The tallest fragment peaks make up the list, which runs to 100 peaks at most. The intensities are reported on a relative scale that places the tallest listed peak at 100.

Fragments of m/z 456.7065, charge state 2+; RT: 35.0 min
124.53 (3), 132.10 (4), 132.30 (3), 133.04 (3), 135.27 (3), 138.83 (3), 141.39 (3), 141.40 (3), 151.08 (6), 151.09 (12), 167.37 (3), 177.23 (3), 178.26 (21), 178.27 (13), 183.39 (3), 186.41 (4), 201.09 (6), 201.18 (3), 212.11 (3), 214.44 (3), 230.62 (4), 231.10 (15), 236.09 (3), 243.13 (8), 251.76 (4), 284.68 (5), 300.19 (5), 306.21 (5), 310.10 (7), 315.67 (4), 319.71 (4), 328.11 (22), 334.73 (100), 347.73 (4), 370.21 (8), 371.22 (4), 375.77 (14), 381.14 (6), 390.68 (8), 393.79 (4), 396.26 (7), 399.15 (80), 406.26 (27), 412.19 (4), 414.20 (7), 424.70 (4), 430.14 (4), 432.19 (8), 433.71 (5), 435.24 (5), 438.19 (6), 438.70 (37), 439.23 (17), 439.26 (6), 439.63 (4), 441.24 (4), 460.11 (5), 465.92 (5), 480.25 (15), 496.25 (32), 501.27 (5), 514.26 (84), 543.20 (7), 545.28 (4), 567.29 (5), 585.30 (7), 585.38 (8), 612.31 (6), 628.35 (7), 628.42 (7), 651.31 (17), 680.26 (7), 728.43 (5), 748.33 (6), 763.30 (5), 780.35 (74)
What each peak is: y1 = 132.10, b3-18 = 310.10, b3 = 328.11, y3 = 370.21, b4-18 = 381.14, b4 = 399.15, y4-18 = 439.23, y5-18 = 496.25, y5 = 514.26, b6 = 543.20, y6-18 = 567.29, y6 = 585.30, b7 = 680.26, b8-18 = 763.30
Best match: [Gln->pyro-Glu]-QSEAGSHTI (prob. 0.50); else [Gln->pyro-Glu]-QSEAGSHTL (prob. 0.50)
Measured neutral mass: 911.398 Da

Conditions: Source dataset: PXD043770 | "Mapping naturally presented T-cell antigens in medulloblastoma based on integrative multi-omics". Sample: Homo sapiens. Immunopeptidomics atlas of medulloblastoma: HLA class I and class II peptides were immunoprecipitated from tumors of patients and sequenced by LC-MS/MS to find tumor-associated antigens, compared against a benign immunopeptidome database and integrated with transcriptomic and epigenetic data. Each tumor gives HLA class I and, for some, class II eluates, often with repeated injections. The sample: material: brain tumor tissue; clinical group: medulloblastoma; extract: HLA class I immunoprecipitation (W6/32). Prep note: protease digestion skipped. MS instrument: Orbitrap Fusion Lumos | fragmentation: CID.